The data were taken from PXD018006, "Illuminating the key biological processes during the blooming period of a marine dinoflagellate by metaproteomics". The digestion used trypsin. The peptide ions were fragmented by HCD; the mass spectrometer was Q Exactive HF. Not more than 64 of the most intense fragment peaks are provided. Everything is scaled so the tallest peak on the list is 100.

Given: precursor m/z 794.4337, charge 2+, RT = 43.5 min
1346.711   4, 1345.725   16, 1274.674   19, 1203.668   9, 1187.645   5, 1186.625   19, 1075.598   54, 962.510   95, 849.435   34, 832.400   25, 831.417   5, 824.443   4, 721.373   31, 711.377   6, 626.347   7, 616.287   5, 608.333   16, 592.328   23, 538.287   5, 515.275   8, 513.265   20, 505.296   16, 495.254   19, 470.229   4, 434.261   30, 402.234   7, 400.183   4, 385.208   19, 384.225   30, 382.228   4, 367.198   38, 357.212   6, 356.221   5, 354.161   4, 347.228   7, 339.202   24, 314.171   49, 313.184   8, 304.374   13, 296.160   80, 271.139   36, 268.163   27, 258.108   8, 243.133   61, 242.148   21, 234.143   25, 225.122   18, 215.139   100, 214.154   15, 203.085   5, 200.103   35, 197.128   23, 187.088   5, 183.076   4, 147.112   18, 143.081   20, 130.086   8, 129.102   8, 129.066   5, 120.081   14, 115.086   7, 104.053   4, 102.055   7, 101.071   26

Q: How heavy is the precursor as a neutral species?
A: 1586.853 Da [(m/z − 1.00728) × 2].

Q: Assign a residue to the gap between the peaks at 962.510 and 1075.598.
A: Subtraction gives 113.088, which matches the residue mass of leucine or isoleucine (L/I) (113.084).

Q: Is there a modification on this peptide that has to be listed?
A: No modification to report.

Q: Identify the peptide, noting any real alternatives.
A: ELAAQILQESASLSK, 0.99

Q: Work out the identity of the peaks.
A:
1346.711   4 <unassigned>, 1345.725   16 <y13>, 1274.674   19 <y12>, 1203.668   9 <y11>, 1187.645   5 <unassigned>, 1186.625   19 <y11-NH3>, 1075.598   54 <y10>, 962.510   95 <y9>, 849.435   34 <y8>, 832.400   25 <y8-NH3>, 831.417   5 <y8-H2O>, 824.443   4 <unassigned>, 721.373   31 <y7>, 711.377   6 <unassigned>, 626.347   7 <b6>, 616.287   5 <unassigned>, 608.333   16 <b6-H2O>, 592.328   23 <y6>, 538.287   5 <unassigned>, 515.275   8 <unassigned>, 513.265   20 <b5>, 505.296   16 <y5>, 495.254   19 <b5-H2O>, 470.229   4 <unassigned>, 434.261   30 <y4>, 402.234   7 <unassigned>, 400.183   4 <unassigned>, 385.208   19 <b4>, 384.225   30 <int. LAAQ>, 382.228   4 <unassigned>, 367.198   38 <b4-H2O>, 357.212   6 <a4>, 356.221   5 <unassigned>, 354.161   4 <unassigned>, 347.228   7 <y3>, 339.202   24 <unassigned>, 314.171   49 <b3>, 313.184   8 <int. AQI>, 304.374   13 <unassigned>, 296.160   80 <b3-H2O>, 271.139   36 <int. AAQ>, 268.163   27 <unassigned>, 258.108   8 <int. QE>, 243.133   61 <b2>, 242.148   21 <int. QI>, 234.143   25 <y2>, 225.122   18 <b2-H2O>, 215.139   100 <a2>, 214.154   15 <int. QI-CO>, 203.085   5 <unassigned>, 200.103   35 <int. AQ>, 197.128   23 <unassigned>, 187.088   5 <unassigned>, 183.076   4 <unassigned>, 147.112   18 <y1>, 143.081   20 <int. AA>, 130.086   8 <y1-NH3>, 129.102   8 <y1-H2O>, 129.066   5 <unassigned>, 120.081   14 <unassigned>, 115.086   7 <int. AA-CO>, 104.053   4 <unassigned>, 102.055   7 <a1>, 101.071   26 <imm. Q>

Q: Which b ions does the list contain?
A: b2, b3, b4, b5 and b6.

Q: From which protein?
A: Amine oxidase (PCOR1329_LOCUS78935, A0ABN9XVK8, Prorocentrum cordatum), residues 120 to 134.

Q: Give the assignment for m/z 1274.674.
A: The ion observed at m/z 1274.674 is y12. It represents the last 12 residues (AQILQESASLSK), charge 1+.